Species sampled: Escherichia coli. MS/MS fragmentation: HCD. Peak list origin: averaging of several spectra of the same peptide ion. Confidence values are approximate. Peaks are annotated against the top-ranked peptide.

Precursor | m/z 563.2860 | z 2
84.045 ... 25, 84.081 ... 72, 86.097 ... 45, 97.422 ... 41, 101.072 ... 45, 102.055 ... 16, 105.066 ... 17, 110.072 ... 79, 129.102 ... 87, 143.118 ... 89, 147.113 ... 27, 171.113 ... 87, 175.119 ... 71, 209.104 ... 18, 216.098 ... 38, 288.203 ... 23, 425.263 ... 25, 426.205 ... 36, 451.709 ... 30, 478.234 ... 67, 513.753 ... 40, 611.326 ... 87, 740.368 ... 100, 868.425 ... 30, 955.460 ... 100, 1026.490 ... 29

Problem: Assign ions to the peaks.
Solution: 84.045 (immonium E-H2O), 86.097 (immonium L/I), 101.072 (immonium Q), 102.055 (immonium E), 110.072 (immonium H), 143.118 (a2), 171.113 (b2), 175.119 (y1), 216.098 (int. SQ), 288.203 (y2), 425.263 (y3), 426.205 (y7-NH3++), 478.234 (y8++), 513.753 (y9++), 611.326 (y5), 740.368 (y6), 868.425 (y7), 955.460 (y8), 1026.490 (y9)

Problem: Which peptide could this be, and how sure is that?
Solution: VASQEGEHIR
How sure: firm, 99%